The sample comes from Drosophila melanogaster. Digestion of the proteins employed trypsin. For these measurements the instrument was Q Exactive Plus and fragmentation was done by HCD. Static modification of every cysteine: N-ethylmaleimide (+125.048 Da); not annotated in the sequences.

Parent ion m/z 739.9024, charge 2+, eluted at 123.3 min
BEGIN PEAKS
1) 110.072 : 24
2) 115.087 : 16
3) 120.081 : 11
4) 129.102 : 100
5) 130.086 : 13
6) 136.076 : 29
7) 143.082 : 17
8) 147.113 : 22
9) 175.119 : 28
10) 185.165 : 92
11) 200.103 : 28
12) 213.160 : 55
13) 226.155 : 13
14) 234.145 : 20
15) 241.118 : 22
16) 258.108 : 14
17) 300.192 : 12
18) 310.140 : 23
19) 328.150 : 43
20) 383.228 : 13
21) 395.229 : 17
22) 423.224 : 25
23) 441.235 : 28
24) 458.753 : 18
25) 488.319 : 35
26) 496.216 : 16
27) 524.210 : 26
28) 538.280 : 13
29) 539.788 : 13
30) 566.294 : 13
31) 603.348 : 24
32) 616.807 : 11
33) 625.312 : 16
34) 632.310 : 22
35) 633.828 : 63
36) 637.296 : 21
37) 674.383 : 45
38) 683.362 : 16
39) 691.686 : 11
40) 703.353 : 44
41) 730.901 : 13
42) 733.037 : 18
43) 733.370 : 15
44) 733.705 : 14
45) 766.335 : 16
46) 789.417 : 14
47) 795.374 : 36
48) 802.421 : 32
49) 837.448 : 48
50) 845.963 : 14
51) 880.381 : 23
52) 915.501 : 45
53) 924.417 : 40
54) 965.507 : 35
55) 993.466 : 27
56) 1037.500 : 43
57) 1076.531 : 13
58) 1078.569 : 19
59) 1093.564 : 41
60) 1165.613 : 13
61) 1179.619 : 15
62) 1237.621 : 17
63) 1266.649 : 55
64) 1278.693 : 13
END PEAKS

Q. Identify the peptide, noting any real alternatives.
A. LVSTYLVHNAFSK - confident

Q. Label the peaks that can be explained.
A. 110.072 H immonium | 120.081 F immonium | 129.102 y1-H2O | 130.086 y1-NH3 | 136.076 Y immonium | 147.113 y1 | 185.165 a2 | 213.160 b2 | 234.145 y2 | 300.192 b3 | 383.228 b4-H2O | 539.788 y9++ | 566.294 y5 | 625.312 y11-NH3++ | 633.828 y11++ | 683.362 y12++ | 703.353 y6 | 730.901 precursor-H2O++ | 802.421 y7 | 915.501 y8 | 1078.569 y9 | 1179.619 y10 | 1266.649 y11

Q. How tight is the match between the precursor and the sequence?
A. A theoretical m/z of 739.9037 puts the error at -1.8 ppm.